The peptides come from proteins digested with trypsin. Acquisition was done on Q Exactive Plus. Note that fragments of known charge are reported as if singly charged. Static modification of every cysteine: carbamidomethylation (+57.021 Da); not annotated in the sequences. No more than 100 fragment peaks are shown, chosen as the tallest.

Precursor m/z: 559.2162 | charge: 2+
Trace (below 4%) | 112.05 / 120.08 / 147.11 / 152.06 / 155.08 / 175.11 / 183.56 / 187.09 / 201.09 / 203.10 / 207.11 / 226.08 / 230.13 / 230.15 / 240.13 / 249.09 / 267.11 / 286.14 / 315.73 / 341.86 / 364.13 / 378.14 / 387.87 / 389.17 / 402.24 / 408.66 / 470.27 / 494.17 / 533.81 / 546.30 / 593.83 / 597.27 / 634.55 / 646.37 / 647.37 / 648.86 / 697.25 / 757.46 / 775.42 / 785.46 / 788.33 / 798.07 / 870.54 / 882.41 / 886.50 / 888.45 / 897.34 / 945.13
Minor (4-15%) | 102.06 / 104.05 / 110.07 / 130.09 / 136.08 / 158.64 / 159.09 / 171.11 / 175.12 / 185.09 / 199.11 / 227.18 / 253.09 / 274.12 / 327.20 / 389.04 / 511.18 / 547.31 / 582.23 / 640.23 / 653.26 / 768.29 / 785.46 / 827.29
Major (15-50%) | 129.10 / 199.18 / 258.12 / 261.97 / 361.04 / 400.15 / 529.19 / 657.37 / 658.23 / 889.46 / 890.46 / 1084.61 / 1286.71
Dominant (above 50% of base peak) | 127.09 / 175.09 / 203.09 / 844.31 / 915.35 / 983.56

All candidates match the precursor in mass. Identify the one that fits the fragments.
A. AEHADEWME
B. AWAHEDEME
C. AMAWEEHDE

C; AMAWEEHDE. Count of matched b and y ions: 2 for A, 1 for B and 7 for C.

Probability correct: 99%
Annotated peaks:
915.35,y7+
175.09,a2+
203.09,b2+
844.31,y6+
658.23,y5+
400.15,y3+
529.19,y4+
258.12,internal-AW
110.07,immonium H
159.09,immonium W
511.18,y4-H2O+
640.23,y5-H2O+
274.12,b3+
104.05,immonium M
102.06,immonium E
582.23,internal-WEEH
253.09,internal-HD
230.13,internal-AW-CO
897.34,y7-H2O+
267.11,internal-EH
389.17,internal-MAW